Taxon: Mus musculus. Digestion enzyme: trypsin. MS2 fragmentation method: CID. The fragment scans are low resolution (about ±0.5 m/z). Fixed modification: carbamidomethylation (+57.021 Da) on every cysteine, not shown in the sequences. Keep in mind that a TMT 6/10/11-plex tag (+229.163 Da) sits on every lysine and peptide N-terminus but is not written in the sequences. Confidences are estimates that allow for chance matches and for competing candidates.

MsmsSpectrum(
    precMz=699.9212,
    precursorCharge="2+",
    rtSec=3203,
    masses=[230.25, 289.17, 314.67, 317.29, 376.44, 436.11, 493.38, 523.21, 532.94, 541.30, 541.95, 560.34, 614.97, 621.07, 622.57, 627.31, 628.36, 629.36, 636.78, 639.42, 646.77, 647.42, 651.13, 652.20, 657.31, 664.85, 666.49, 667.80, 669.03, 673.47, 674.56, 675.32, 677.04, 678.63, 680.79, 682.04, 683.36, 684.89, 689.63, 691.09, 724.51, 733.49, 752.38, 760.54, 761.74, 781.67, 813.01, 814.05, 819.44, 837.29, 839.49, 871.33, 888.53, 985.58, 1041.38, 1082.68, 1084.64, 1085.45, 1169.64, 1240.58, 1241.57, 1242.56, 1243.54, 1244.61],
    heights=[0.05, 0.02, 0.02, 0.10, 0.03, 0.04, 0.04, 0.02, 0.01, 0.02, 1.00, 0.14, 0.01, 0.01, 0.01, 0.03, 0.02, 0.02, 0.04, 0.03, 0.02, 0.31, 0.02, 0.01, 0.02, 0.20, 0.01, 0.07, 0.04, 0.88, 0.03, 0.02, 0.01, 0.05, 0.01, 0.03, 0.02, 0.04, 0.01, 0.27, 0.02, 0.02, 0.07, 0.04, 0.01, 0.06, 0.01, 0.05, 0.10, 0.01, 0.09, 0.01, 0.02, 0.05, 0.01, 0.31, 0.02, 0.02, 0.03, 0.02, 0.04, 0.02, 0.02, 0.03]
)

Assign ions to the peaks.
- y1, 376.44
- y3, 560.34
- y4, 647.42
- y5, 760.54
- y6, 888.53
- y7, 985.58
- y8, 1082.68
- y8^2+, 541.95
- b1, 317.29
- b4, 639.42
- b5, 752.38
- b6, 839.49
- y4-18, 629.36
- a1, 289.17
- a5, 724.51
- p-18^2+, 691.09

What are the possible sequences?
* SPPQISPSK (confident)

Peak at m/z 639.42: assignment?
m/z 639.42 is identified as b4, representing the first 4 residues (SPPQ), charge 1+.

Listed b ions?
b1, b4, b5 and b6.

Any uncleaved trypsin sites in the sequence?
Zero missed sites.